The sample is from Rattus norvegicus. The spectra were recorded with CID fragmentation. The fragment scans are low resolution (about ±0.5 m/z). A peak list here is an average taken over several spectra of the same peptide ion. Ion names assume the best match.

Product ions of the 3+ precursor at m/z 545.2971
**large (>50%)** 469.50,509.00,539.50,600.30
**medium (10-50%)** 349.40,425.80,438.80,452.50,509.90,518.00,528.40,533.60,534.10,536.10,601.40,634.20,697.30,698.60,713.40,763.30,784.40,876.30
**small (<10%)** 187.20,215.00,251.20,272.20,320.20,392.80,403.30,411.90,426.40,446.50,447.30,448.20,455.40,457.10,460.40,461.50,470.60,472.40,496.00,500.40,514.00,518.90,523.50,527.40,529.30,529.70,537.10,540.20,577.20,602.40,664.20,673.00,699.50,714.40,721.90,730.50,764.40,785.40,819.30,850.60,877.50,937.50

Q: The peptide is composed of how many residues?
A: The peptide has 14 residues.

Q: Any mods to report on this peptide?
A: The answer is no.

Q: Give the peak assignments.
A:
y2 +PR: 272.20
y4 +SL: 472.40
y6 +PQ: 697.30
y6^2+: 349.40
y7 +S: 784.40
y7^2+: 392.80
b6: 713.40
b7^2+ +H: 425.80
b8 +S: 937.50
b8^2+: 469.50
b9-H2O^2+ or y9-H2O^2+: 509.00
y9^2+ or b9^2+: 518.00
y5 or b5: 600.30
precursor-H2O^3+: 539.50
b6 13C: 714.40
y7 13C: 785.40

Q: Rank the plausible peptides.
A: RQSVELHSPQSLPR, probability 0.99

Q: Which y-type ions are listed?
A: y2, y4, y6 and y7.

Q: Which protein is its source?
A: Aquaporin-2 (Aqp2, P34080), residues 254 to 267.

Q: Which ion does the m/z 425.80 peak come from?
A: The peak at m/z 425.80 belongs to b7^2+, i.e. the first 7 residues (RQSVELH), charge 2+.